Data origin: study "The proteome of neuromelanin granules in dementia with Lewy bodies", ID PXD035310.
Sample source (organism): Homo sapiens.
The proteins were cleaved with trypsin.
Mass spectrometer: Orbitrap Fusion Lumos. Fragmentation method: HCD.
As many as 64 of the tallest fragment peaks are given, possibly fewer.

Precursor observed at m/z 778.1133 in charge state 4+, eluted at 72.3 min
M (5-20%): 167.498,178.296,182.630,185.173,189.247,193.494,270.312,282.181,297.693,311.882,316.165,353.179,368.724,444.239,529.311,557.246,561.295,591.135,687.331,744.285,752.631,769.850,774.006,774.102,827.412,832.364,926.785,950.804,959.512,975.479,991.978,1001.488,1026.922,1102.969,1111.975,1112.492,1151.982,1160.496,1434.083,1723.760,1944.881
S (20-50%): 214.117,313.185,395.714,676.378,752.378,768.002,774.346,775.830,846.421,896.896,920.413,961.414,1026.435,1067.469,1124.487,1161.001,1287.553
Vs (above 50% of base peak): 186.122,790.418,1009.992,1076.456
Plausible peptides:
  [+57.0215]-KFPVFNPATEEELC[+57.0215]QVEEGDKEDVDK (confidence 0.25)
  K[+57.0215]FPVFNPATEEELC[+57.0215]QVEEGDKEDVDK (confidence 0.15)
The doubt is over which residue is modified.
Fragment ions, assuming the first: 186.122 = b_1, 316.165 = b_2-NH3, 395.714 = b_6++, 444.239 = b_7++, 529.311 = b_4, 676.378 = b_5, 774.006 = y_20+++, 775.830 = y_13++, 790.418 = b_6, 832.364 = y_14++, 896.896 = y_15++, 961.414 = y_16++, 1076.456 = y_18++, 1102.969 = y_19-H2O++, 1111.975 = y_19++, 1151.982 = y_20-NH3++, 1160.496 = y_20++, 1161.001 = y_20++ isotope